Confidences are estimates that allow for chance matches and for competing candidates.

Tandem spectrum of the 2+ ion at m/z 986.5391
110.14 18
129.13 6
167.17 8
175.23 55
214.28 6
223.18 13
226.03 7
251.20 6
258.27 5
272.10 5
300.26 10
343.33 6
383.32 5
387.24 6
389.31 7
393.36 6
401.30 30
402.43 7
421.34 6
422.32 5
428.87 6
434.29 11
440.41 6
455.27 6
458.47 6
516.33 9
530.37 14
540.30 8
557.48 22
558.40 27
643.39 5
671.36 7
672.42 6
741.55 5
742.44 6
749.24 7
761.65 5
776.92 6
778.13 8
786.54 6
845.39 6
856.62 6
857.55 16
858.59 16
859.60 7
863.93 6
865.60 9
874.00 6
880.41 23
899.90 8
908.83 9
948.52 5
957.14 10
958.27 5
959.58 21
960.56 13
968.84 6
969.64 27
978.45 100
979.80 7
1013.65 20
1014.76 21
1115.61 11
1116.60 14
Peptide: LIGHHIADEQVSDILRR, 0.99
Modifications: none; Chemical formula: C85H142N28O26; Theoretical neutral mass: 1971.0650 Da; Mass error: -0.7 ppm; Backbone bonds with an ion: 7 of 16
Labelled peaks:
110.14 18 immonium H
129.13 6 ?
167.17 8 ?
175.23 55 y1
214.28 6 ?
223.18 13 ?
226.03 7 ?
251.20 6 ?
258.27 5 ?
272.10 5 ?
300.26 10 ?
343.33 6 ?
383.32 5 ?
387.24 6 ?
389.31 7 ?
393.36 6 a4
401.30 30 ?
402.43 7 ?
421.34 6 b4
422.32 5 ?
428.87 6 ?
434.29 11 ?
440.41 6 ?
455.27 6 ?
458.47 6 ?
516.33 9 ?
530.37 14 a5
540.30 8 b5-H2O
557.48 22 y4
558.40 27 b5
643.39 5 a6
671.36 7 b6
672.42 6 ?
741.55 5 y6-H2O
742.44 6 ?
749.24 7 ?
761.65 5 ?
776.92 6 ?
778.13 8 ?
786.54 6 ?
845.39 6 ?
856.62 6 ?
857.55 16 b8
858.59 16 y7
859.60 7 y7 M+1
863.93 6 ?
865.60 9 ?
874.00 6 ?
880.41 23 ?
899.90 8 ?
908.83 9 ?
948.52 5 ?
957.14 10 ?
958.27 5 ?
959.58 21 ?
960.56 13 ?
968.84 6 ?
969.64 27 y8-NH3
978.45 100 prec-NH3++
979.80 7 ?
1013.65 20 ?
1014.76 21 ?
1115.61 11 y9
1116.60 14 ?

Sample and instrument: Digestion enzyme: trypsin. MS instrument: Orbitrap Fusion Lumos. Fragment masses are of low resolution, good to about 0.5 m/z.